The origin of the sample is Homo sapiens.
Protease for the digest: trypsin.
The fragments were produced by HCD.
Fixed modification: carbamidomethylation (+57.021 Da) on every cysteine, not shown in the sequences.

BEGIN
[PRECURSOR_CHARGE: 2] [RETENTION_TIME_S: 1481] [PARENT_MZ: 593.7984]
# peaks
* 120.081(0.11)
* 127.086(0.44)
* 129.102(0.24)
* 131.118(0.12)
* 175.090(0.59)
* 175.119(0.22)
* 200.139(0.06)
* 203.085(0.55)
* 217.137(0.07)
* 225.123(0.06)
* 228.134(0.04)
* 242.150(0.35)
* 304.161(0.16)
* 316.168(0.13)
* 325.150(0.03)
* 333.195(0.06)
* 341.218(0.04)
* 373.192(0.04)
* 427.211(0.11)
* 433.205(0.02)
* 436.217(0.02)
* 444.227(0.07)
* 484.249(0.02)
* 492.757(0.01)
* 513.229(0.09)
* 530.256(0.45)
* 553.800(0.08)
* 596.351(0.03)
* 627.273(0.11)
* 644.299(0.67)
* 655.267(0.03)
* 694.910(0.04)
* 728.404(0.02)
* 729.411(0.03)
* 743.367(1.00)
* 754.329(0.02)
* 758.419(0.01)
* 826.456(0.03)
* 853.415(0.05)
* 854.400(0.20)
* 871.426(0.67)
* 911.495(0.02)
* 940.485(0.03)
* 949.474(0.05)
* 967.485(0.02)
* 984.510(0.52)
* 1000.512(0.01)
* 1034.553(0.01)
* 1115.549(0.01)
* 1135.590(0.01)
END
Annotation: 175.119 [y1 +R]; 304.161 [y2 +E]; 433.205 [y3 +E]; 530.256 [y4 +P]; 644.299 [y5 +N]; 743.367 [y6 +V]; 871.426 [y7 +Q]; 436.217 [y7^2]; 984.510 [y8 +L]; 492.757 [y8^2]; 1115.549 [y9 +M]; 203.085 [b2 +AM]; 316.168 [b3 +L]; 444.227 [b4 +Q]; 513.229 [y4-NH3]; 627.273 [y5-NH3]; 853.415 [y7-H2O]; 854.400 [y7-NH3]; 427.211 [y7-H2O^2]; 967.485 [y8-NH3]; 484.249 [y8-NH3^2]; 175.090 [a2]; 200.139 [int. QV-CO]; 228.134 [int. QV]; 242.150 [int. LQ]; 341.218 [int. LQV]; 373.192 [int. MLQ]
Putative peptide: AMLQVNPEER
Estimated probability: 99%
Close rivals: none close
PTMs: none | Elemental formula: C49H83N15O17S | Error: +0.9 ppm | Intensity explained: 80% | Bonds covered: 9 of 9 | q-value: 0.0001 | Protein: Cyclin-G-associated kinase (GAK, O14976) | Location: 294-303 | Organism: Homo sapiens | Measured neutral mass: 1185.582 Da